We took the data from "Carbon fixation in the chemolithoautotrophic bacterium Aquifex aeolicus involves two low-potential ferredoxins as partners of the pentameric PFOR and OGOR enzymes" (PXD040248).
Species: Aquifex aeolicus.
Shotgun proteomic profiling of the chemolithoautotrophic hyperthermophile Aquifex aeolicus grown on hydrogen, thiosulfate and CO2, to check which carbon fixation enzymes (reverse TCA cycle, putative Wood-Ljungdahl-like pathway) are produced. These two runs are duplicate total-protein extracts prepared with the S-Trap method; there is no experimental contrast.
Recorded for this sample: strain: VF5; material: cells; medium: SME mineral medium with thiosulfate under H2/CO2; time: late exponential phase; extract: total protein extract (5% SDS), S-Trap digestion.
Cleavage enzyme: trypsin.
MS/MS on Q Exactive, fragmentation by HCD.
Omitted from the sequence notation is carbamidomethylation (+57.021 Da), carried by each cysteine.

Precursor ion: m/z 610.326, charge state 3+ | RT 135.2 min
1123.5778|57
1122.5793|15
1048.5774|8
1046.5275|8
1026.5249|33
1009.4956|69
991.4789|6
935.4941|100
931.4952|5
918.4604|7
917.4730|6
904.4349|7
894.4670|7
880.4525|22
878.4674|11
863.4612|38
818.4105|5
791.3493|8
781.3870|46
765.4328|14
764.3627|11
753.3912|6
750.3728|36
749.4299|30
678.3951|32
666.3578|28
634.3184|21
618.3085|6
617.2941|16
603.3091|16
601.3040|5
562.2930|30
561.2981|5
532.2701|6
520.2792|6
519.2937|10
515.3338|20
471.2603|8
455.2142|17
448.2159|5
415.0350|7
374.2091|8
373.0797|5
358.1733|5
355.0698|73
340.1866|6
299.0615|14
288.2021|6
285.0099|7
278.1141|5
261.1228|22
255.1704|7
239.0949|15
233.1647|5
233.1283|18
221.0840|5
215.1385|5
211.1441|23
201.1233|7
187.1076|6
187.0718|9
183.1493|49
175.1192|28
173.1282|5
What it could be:
#1 KEVYNFIGEAYNLLR (confidence 99%)
Modifications: none
Elemental formula: C85H129N21O24
Share of listed intensity explained: 33%
From protein: TIGR00282 family metallophosphoesterase (aq_1794, O67663)
Location: 73-87
Protein's organism: Aquifex aeolicus
Observed mass: 1827.956 Da
Order taken from the database: K1-Y4, N12-L13
Explained peaks: 935.4941 (y8), 781.3870 (b6), 678.3951 (y5), 749.4299 (y6), 175.1192 (y1), 634.3184 (b5), 515.3338 (y4), 617.2941 (b5-NH3), 764.3627 (b6-NH3), 878.4674 (y7), 1048.5774 (y9), 894.4670 (b7), 918.4604 (y8-NH3), 917.4730 (y8-H2O), 340.1866 (b3-NH3), 520.2792 (b4), 753.3912 (a6), 288.2021 (y2)